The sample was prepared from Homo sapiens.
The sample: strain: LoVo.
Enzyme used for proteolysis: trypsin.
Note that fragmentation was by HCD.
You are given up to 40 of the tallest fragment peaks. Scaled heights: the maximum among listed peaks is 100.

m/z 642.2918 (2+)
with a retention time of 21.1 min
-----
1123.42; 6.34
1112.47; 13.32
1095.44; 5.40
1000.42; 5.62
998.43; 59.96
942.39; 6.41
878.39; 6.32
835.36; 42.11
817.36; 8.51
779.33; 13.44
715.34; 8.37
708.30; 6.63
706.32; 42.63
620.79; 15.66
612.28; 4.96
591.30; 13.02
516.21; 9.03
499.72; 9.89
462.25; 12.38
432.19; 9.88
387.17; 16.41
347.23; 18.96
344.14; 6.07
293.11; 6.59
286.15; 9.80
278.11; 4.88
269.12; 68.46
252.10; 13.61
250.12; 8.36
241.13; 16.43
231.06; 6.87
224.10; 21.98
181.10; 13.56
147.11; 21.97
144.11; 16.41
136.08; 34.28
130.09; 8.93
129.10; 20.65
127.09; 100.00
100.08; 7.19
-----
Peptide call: (+43.01)-KNYEDEDSLK
Probability correct: 0.99
Chemical formula: C53H82N14O23
Monoisotopic mass: 1282.5677 Da
Error: +1.0 ppm
Intensity explained: 61%
Fragment annotation: 129.10 (y1-H2O); 130.09 (y1-NH3); 136.08 (immonium Y); 144.11 (a1); 147.11 (y1); 250.12 (int NY-CO); 269.12 (b2-NH3); 278.11 (int NY); 286.15 (b2); 293.11 (int YE); 347.23 (y3); 432.19 (b3-NH3); 462.25 (y4); 499.72 (y8^2); 591.30 (y5); 706.32 (y6); 817.36 (y7-H2O); 835.36 (y7); 998.43 (y8); 1095.44 (y9-NH3); 1112.47 (y9)